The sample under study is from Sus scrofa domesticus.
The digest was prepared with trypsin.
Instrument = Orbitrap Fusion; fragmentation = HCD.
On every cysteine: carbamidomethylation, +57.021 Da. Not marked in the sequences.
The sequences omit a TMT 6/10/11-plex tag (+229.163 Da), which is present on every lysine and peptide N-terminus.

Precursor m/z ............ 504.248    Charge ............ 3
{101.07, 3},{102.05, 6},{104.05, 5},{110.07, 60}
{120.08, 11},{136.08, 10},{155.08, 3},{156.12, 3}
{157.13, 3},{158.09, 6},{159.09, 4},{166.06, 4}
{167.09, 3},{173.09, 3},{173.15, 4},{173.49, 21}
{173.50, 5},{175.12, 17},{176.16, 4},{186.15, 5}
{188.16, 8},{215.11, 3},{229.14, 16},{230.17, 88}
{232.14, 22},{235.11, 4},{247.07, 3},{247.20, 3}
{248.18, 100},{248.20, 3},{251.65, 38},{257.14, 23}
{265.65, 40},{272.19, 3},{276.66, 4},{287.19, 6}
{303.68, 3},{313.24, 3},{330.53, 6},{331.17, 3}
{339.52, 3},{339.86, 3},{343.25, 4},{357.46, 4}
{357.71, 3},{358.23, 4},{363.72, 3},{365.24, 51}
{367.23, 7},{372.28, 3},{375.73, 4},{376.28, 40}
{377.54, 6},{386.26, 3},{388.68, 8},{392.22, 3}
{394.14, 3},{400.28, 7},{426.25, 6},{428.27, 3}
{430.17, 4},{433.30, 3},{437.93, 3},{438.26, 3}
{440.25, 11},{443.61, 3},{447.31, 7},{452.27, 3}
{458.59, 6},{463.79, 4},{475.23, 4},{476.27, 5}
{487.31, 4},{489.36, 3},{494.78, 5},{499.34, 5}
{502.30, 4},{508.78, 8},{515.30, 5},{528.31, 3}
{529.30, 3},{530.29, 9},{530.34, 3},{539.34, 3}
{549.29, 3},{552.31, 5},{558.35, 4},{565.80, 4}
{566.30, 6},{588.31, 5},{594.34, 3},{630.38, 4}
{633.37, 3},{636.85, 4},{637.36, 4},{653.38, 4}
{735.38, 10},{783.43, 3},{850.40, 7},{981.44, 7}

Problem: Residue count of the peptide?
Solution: The peptide has 10 residues.

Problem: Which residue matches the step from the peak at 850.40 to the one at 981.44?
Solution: The peaks are 131.04 apart, matching methionine (M) with residue mass 131.04.

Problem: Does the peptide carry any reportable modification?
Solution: No modification to report.

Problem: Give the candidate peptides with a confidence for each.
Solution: YHMDFLQDGR
Assignment confidence: high

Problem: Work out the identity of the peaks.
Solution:
175.12,y1
232.14,y2
475.23,y4
588.31,y5
735.38,y6
850.40,y7
981.44,y8
530.29,b2
265.65,b2 2+
331.17,b3 2+
388.68,b4 2+
158.09,y1-NH3
215.11,y2-NH3
365.24,a1
502.30,a2
394.14,int. MDF
101.07,Imm-Q
104.05,Imm-M
110.07,Imm-H
120.08,Imm-F
136.08,Imm-Y
230.17,intact tag

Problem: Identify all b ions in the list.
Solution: b2, b3 and b4.

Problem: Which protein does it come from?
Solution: Titin (A0A8D0P1X1), residues 1292 to 1301 (other genes whose proteins hold it: 31).